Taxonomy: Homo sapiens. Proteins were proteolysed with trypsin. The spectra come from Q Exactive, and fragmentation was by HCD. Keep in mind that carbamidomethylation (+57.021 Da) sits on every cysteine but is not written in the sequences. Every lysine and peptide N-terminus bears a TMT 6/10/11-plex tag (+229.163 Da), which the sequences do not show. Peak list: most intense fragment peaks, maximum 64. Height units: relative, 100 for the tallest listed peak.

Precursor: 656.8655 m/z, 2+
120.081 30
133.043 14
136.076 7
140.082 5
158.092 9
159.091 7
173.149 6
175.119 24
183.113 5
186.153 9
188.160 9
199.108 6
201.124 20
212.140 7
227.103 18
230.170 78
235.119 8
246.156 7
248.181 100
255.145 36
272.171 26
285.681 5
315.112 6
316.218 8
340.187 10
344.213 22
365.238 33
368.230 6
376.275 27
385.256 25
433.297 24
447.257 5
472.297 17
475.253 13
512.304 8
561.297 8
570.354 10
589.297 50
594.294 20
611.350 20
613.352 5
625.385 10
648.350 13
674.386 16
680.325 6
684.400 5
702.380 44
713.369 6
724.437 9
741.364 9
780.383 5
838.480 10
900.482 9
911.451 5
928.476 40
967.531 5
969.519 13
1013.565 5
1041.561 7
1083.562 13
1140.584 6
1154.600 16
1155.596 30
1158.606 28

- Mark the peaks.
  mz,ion
158.092,y1-NH3
175.119,y1
230.170,cleaved tag
255.145,y2-NH3
272.171,y2
316.218,a1
340.187,internal-LPE
344.213,b1
368.230,y3-NH3
385.256,y3
447.257,a2
475.253,b2
561.297,a3
589.297,b3
611.350,y5
648.350,precursor-NH3(2+)
674.386,a4
702.380,b4
724.437,y6
838.480,y7
900.482,a6
911.451,b6-NH3
928.476,b6
969.519,y8
1013.565,a7
1041.561,b7

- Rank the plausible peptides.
  1) NMNLPEIPR (prob. 99%)

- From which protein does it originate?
  AP-3 complex subunit sigma-1 (AP3S1, Q92572), residues 167 to 175.

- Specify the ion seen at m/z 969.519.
  m/z 969.519, ion y8, the last 8 residues (MNLPEIPR), charge 1+.